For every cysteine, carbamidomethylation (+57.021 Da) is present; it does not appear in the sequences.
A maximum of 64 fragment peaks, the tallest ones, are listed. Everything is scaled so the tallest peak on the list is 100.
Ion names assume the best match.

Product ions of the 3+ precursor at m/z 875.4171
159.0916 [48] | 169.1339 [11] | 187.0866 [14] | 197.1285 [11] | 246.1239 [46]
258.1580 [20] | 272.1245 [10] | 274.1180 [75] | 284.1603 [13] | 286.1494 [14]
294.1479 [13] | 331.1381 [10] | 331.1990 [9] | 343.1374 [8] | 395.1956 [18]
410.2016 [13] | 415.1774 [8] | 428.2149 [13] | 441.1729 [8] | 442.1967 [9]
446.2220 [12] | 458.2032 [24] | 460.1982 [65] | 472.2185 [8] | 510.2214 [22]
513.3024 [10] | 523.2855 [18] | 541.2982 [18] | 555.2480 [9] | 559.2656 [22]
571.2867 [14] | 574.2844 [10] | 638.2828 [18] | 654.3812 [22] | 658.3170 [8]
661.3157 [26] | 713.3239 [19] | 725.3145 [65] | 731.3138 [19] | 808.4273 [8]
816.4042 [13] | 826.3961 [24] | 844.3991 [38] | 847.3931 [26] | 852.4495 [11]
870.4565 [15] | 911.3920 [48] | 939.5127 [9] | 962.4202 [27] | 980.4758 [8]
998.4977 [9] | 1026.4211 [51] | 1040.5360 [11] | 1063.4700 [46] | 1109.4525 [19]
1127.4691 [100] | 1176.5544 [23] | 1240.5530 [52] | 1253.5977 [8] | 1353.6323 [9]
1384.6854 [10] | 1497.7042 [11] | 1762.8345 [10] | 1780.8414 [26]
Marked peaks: 294.1479: y2 +M(+15.99)K, 395.1956: y3 +T, 510.2214: y4 +D, 638.2828: y5 +Q, 725.3145: y6 +S, 911.3920: y7 +W, 1026.4211: y8 +D, 1127.4691: y9 +T, 1240.5530: y10 +L, 1353.6323: y11 +L, 1497.7042: y13 +GS, 1780.8414: y16 +PVS, 274.1180: b2 +SW, 460.1982: b3 +W, 559.2656: b4 +V, 731.3138: b6 +GD, 844.3991: b7 +I, 1384.6854: b13, 331.1990: y3-CH4SO, 446.2220: y4-CH4SO, 574.2844: y5-CH4SO, 661.3157: y6-CH4SO, 847.3931: y7-CH4SO, 962.4202: y8-CH4SO, 1063.4700: y9-CH4SO, 1109.4525: y9-H2O, 1176.5544: y10-CH4SO, 1762.8345: y16-H2O, 826.3961: b7-H2O, 1253.5977: b12-H2O, 246.1239: a2, 816.4042: a7, 169.1339: internal PV-CO, 197.1285: internal PV, 272.1245: internal VGD, 284.1603: internal PVS, 428.2149: internal PVSGS, 458.2032: internal WVGD, 541.2982: internal PVSGSL, 159.0916: Imm-W
Peptide candidates:
1. SWWVGDIPVSGSLLTDWSQDTM(+15.99)K: very high
Mods: oxidation on M22
Formula: C118H174N28O38S
Calculated monoisotopic mass: 2623.2265 Da
Order not shown by the fragments: S1-W2, G5-D6, P8-S10, G11-S12, M22-K23

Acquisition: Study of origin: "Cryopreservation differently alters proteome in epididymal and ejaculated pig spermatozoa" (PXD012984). Species sampled: Sus scrofa domesticus. Sample details: material: spermatozoa. For digestion, trypsin was used. Which instrument? TripleTOF 5600.